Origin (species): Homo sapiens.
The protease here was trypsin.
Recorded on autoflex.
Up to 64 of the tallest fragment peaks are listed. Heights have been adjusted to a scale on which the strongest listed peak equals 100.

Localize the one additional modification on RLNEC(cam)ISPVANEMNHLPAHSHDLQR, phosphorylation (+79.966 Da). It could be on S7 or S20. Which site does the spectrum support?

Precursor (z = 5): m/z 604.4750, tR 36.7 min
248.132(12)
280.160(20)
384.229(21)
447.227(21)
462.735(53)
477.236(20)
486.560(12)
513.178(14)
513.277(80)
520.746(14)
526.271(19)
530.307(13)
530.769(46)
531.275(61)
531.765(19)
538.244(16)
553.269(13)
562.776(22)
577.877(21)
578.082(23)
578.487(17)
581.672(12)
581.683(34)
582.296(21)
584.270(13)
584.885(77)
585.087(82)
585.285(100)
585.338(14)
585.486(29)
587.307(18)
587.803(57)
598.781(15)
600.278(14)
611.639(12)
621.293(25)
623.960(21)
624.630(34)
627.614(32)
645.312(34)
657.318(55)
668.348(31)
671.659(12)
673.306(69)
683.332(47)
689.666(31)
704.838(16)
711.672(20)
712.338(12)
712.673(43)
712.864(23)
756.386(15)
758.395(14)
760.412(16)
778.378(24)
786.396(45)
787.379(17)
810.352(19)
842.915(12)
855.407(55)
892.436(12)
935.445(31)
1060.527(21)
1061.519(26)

Localized to S7: RLNEC(cam)IS(ph)PVANEMNHLPAHSHDLQR. Fits S7, not S20: y9(2+) at 530.769, y13(2+) at 778.378 and y16(2+) at 935.445.

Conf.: very high, 99%
Fragment assignments: 668.348 = y5; 892.436 = y7; 1060.527 = y9; 530.769 = y9(2+); 587.307 = y10(2+); 712.864 = y12(2+); 778.378 = y13(2+); 842.915 = y14(2+); 600.278 = y15(3+); 935.445 = y16(2+); 623.960 = y16(3+); 384.229 = b3; 513.277 = b4; 673.306 = b5; 786.396 = b6; 855.407 = b7-98; 526.271 = b9-98(2+); 683.332 = b12-98(2+); 645.312 = a5; 758.395 = a6; 584.885 = parent-98(5+); 585.087 = parent-98(5+) iso1; 585.285 = parent-98(5+) iso2; 585.486 = parent-98(5+) iso3